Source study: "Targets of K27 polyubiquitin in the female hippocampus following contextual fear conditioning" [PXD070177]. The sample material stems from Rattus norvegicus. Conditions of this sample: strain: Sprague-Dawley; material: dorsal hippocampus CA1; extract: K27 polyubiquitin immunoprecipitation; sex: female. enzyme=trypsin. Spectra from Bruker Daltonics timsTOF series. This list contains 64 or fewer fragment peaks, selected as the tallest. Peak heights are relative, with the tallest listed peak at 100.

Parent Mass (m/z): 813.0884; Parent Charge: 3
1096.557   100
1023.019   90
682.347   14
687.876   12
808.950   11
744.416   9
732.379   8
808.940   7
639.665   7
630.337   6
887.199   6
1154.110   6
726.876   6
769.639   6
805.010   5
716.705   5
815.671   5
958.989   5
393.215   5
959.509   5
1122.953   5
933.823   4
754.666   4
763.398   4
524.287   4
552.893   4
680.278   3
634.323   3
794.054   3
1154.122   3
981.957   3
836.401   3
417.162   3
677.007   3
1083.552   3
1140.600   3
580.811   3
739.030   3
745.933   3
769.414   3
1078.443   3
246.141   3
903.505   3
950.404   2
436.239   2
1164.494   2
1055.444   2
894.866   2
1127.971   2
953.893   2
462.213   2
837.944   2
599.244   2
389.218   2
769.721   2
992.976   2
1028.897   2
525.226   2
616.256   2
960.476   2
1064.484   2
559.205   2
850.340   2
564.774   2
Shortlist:
  IQVRLGEHNIDVLEGNEQFIN - 90%
Monoisotopic mass: 2436.2397 Da
Matched intensity: 54%
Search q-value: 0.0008
Species: Sus scrofa
Order taken from the database: I1-N9, I10-V12, G15-E17, I20-N21
Explained peaks:
246.141	y(2)
389.218	internal QFI
393.215	y(3)
524.287	b(9)++
687.876	b(12)++
744.416	b(13)++
808.940	b(14)++
958.989	b(17)++
1023.019	b(18)++
1096.557	b(19)++